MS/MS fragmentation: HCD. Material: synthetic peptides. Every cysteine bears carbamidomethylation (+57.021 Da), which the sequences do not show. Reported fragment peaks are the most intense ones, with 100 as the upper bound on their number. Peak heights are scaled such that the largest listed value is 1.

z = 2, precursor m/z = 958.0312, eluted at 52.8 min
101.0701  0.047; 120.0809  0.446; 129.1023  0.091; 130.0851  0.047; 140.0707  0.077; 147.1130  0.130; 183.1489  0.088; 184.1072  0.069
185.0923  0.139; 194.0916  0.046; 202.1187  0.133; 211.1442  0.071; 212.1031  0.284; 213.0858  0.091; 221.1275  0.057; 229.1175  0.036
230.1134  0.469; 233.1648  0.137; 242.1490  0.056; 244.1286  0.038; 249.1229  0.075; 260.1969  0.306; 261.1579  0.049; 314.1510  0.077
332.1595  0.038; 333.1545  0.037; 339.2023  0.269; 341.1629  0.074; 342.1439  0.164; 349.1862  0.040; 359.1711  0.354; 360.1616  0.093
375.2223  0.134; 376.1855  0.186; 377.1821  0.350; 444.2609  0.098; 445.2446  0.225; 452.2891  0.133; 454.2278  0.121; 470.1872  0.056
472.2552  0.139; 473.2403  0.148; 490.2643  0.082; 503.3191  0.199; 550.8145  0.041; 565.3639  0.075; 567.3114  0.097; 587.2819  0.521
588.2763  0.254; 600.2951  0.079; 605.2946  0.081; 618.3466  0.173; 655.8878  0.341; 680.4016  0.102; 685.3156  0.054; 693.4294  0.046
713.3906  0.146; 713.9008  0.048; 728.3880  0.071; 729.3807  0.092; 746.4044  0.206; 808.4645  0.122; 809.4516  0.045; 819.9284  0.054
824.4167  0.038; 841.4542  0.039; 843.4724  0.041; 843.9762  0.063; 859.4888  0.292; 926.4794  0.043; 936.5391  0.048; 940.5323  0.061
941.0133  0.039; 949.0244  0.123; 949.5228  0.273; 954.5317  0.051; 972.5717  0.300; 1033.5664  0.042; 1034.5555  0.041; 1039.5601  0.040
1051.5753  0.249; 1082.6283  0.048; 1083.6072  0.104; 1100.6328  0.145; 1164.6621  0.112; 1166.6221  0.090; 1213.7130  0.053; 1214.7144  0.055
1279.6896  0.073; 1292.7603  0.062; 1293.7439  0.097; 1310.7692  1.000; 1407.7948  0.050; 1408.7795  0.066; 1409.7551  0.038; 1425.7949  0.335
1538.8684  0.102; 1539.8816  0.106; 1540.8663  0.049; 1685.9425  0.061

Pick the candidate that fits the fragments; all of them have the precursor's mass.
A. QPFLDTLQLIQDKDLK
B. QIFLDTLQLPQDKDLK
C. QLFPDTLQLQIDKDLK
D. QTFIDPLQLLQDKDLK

Selected: D, QTFIDPLQLLQDKDLK.

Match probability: 99%
Peak labels: 147.11 (y_1), 260.20 (y_2), 375.22 (y_3), 503.32 (y_4), 618.35 (y_5), 746.40 (y_6), 859.49 (y_7), 972.57 (y_8), 1100.63 (y_9), 550.81 (y_9(2+)), 1213.71 (y_10), 1310.77 (y_11), 655.89 (y_11(2+)), 1425.79 (y_12), 1538.87 (y_13), 1685.94 (y_14), 843.47 (y_14(2+)), 230.11 (b_2), 377.18 (b_3), 490.26 (b_4), 605.29 (b_5), 129.10 (y_1-18), 130.09 (y_1-17), 728.39 (y_6-18), 729.38 (y_6-17), 1082.63 (y_9-18), 1083.61 (y_9-17), 1292.76 (y_11-18), 1293.74 (y_11-17), 1407.79 (y_12-18), 1408.78 (y_12-17), 212.10 (b_2-18), 213.09 (b_2-17), 359.17 (b_3-18), 472.26 (b_4-18), 473.24 (b_4-17), 587.28 (b_5-18), 685.32 (b_6-17), 819.93 (b_14-17(2+)), 101.07 (a_1), 202.12 (a_2), 349.19 (a_3), 949.02 (prec-18(2+)), 949.52 (prec-17(2+)), 183.15 (int PL-28), 211.14 (int PL), 221.13 (int TF-28), 229.12 (int ID), 233.16 (int FI-28), 242.15 (int LQ), 244.13 (int DK), 249.12 (int TF), 261.16 (int FI), 339.20 (int PLQ), 376.19 (int FID), 452.29 (int PLQL), 454.23 (int DPLQ), 693.43 (int PLQLLQ), 120.08 (imm F), 843.98 (y_14(2+) isotope), 1214.71 (y_10 isotope), 1539.88 (y_13 isotope)